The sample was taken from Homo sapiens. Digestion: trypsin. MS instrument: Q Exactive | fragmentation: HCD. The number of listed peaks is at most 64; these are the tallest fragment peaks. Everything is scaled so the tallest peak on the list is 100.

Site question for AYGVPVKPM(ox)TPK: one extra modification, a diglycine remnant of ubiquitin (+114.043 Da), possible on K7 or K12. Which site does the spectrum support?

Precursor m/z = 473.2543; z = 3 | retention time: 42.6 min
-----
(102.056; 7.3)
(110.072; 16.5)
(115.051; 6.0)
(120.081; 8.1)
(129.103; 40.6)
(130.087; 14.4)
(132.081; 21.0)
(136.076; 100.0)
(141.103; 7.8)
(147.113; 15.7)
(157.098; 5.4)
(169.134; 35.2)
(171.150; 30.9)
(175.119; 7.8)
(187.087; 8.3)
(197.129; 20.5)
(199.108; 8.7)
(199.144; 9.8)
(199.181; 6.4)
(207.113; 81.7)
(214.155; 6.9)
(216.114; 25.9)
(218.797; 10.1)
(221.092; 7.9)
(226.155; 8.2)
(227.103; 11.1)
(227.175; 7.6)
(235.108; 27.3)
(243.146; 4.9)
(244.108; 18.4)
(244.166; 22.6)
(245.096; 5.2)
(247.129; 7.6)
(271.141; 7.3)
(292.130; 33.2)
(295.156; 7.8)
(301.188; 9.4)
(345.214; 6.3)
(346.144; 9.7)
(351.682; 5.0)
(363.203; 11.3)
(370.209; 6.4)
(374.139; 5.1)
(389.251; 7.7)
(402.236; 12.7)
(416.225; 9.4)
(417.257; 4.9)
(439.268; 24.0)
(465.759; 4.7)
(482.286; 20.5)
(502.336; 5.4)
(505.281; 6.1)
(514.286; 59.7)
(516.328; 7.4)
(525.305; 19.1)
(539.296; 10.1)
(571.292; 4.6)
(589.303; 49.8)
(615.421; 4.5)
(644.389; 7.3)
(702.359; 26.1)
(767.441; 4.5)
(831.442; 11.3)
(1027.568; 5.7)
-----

Localized to K7: AYGVPVK(gg)PM(ox)TPK. It is K7, and not K12, that fits y1 at 147.113, y2 at 244.166 and y5 at 589.303.

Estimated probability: 0.99
Fragment matches: 129.103 is y1-18; 130.087 is y1-17; 136.076 is immonium Y; 147.113 is y1; 157.098 is internal-GV; 169.134 is internal-VP-28; 197.129 is internal-VP; 199.108 is internal-TP; 207.113 is a2; 221.092 is internal-YG; 226.155 is y2-18; 235.108 is b2; 244.166 is y2; 245.096 is internal-PM(ox); 292.130 is b3; 295.156 is y5^2; 345.214 is y3; 346.144 is internal-PM(ox)T; 416.225 is y6^2; 439.268 is internal-PVK(gg); 465.759 is y7^2; 482.286 is y8-64^2; 505.281 is y8-18^2; 514.286 is y8^2; 525.305 is y5-64; 571.292 is y5-18; 589.303 is y5; 767.441 is y6-64; 831.442 is y6; 1027.568 is y8